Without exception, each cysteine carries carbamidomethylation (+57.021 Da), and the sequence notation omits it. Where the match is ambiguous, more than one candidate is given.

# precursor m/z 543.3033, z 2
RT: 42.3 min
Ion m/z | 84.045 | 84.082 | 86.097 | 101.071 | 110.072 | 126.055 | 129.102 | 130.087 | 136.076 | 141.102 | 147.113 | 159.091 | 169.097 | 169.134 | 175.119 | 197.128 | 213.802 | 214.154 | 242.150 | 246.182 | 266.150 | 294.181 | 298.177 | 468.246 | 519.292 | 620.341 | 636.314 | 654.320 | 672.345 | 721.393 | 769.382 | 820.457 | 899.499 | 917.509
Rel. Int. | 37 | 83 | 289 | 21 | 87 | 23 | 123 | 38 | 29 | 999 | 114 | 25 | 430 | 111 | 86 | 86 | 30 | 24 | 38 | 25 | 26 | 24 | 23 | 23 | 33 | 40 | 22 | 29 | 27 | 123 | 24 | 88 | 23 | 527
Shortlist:
1) APPVTTSWVK 99%
Mods: none; Elemental formula: C51H80N12O14; Calculated monoisotopic mass: 1084.5917 Da; Bond coverage: 7 of 9; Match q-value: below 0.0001; Neutral mass: 1084.592 Da
Ion assignments:
| m/z | ion |
|---|---|
| 84.082 | immonium K-17 |
| 129.102 | y1-18 |
| 130.087 | y1-17 |
| 141.102 | a2 |
| 147.113 | y1 |
| 159.091 | immonium W |
| 169.097 | b2 |
| 169.134 | internal PV-28 |
| 197.128 | internal PV |
| 246.182 | y2 |
| 266.150 | b3 |
| 294.181 | internal PPV |
| 298.177 | internal PVT |
| 519.292 | y4 |
| 620.341 | y5 |
| 721.393 | y6 |
| 820.457 | y7 |
| 899.499 | y8-18 |
| 917.509 | y8 |

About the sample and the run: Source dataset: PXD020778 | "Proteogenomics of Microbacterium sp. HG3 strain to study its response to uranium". Origin (species): Microbacterium sp. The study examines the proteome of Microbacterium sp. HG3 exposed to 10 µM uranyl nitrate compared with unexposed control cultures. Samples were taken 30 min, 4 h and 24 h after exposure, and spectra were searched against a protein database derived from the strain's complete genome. Recorded for this sample: strain: HG3. Digestion protease: trypsin. Note that the instrument was Q Exactive HF.